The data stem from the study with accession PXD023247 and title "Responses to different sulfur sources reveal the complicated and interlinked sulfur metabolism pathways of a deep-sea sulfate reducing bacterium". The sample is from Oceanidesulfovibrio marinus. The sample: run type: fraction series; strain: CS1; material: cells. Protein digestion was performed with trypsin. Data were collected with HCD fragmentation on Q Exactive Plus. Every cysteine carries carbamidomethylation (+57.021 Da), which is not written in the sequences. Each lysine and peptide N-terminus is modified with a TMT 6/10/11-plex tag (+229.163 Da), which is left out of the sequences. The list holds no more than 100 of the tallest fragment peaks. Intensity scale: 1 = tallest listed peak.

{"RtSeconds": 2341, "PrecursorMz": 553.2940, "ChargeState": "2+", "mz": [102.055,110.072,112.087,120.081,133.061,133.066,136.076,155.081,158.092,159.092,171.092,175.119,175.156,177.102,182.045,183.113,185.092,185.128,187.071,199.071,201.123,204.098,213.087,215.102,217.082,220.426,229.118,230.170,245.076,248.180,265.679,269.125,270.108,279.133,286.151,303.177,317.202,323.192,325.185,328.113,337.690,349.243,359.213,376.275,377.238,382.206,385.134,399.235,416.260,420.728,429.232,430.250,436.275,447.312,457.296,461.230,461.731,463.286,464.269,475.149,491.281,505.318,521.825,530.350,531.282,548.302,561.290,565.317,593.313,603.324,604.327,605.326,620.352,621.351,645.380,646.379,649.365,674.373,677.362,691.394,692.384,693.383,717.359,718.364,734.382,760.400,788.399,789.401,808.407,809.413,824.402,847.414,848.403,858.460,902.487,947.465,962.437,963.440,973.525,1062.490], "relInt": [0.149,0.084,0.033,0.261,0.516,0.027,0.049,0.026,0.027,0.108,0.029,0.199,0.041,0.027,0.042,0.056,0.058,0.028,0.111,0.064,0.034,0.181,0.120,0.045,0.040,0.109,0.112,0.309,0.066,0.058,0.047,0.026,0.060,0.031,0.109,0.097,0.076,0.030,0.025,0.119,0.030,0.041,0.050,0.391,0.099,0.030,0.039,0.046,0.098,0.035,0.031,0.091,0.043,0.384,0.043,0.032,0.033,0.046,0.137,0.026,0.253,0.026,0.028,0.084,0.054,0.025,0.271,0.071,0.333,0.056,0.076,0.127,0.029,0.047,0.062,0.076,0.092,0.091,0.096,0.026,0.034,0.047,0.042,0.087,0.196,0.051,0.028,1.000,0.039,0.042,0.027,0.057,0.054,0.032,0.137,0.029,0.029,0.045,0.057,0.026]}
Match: EAMLDLAN
How sure: very high, 99%
Chemical formula: C44[13C]4H81N10[15N]O16S
Precursor error: +4.2 ppm
Matched intensity: 33%
Bonds covered: 7 of 7
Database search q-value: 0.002
Species: Oceanidesulfovibrio marinus
Peptide ends: one end was not made by the enzyme
Stretches of unproven order: none
Annotated peaks: 102.055 -> E immonium; 133.061 -> y1; 187.071 -> y2-NH3; 204.098 -> y2; 230.170 -> intact tag; 359.213 -> b1; 430.250 -> b2; 561.290 -> b3; 646.379 -> a4; 674.373 -> b4; 789.401 -> b5; 902.487 -> b6; 973.525 -> b7